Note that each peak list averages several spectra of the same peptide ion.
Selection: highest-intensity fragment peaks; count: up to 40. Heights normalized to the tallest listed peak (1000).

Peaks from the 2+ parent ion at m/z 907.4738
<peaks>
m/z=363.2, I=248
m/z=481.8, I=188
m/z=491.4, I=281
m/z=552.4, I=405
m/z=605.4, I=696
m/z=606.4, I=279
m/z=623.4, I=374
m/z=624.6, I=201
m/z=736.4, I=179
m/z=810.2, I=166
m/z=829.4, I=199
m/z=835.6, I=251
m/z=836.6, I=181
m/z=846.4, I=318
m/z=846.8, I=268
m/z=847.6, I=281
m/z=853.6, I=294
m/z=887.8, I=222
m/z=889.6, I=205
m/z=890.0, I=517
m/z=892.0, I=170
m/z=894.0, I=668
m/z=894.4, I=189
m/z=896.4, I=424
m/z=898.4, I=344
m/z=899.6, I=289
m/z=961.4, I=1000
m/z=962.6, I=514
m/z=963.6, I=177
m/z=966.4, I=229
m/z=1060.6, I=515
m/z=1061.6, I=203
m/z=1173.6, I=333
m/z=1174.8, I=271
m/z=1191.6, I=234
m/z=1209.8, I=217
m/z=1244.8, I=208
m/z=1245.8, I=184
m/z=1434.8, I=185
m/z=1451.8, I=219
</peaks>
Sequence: EGLAQAALVDQLNQSTR (0.99)
Chemical formula: C75H128N24O28 | Calculated monoisotopic mass: 1812.9330 Da | Backbone bonds with an ion: 8 of 16
Assignments:
- y3+ +STR, 363.2
- y4+ +Q, 491.4
- y5+ +N, 605.4
- y7+ +QL, 846.4
- y8+ +D, 961.4
- y9+ +V, 1060.6
- y10+ +L, 1173.6
- y11+ +A, 1244.8
- b9+, 853.6
- b12+ +DQL, 1209.8
- b14+ +NQ, 1451.8
- y7-NH3+, 829.4
- b6-H2O+, 552.4
- b8-H2O+, 736.4
- b9-H2O+, 835.6
- b12-H2O+, 1191.6
- b14-NH3+, 1434.8
- p-H2O++, 898.4
- y5+ 13C, 606.4
- y8+ 13C, 962.6
- y9+ 13C, 1061.6
- y11+ 13C, 1245.8

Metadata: The sample was obtained from Danio rerio. Note that fragmentation was by CID. Fragments were measured at unit resolution, so match them within 0.5 m/z.